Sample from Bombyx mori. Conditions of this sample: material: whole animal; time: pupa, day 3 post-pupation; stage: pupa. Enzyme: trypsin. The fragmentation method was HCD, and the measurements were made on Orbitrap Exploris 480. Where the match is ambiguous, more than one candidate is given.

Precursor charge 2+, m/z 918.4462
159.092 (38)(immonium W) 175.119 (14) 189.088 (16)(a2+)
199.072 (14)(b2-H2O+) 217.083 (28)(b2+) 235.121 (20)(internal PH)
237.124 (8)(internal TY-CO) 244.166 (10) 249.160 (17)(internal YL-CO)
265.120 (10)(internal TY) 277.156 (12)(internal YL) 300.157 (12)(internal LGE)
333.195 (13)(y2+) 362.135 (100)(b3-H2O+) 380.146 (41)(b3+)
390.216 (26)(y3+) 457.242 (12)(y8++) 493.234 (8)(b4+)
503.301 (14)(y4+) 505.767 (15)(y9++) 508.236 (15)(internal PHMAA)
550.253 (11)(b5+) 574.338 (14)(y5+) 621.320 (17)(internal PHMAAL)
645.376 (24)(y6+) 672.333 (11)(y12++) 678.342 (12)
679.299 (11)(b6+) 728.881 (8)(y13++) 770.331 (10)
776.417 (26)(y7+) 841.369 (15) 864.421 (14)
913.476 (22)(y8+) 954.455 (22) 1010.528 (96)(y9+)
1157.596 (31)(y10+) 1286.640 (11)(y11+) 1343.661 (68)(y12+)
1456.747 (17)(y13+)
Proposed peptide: DTYLGEFPHMAALGWK - 0.99
Formula: C86H122N20O23S
Error: +3.6 ppm
Backbone bonds with an ion: 13 of 15
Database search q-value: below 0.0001
Neutral mass: 1834.878 Da
Order not shown by the fragments: D1-T2, W15-K16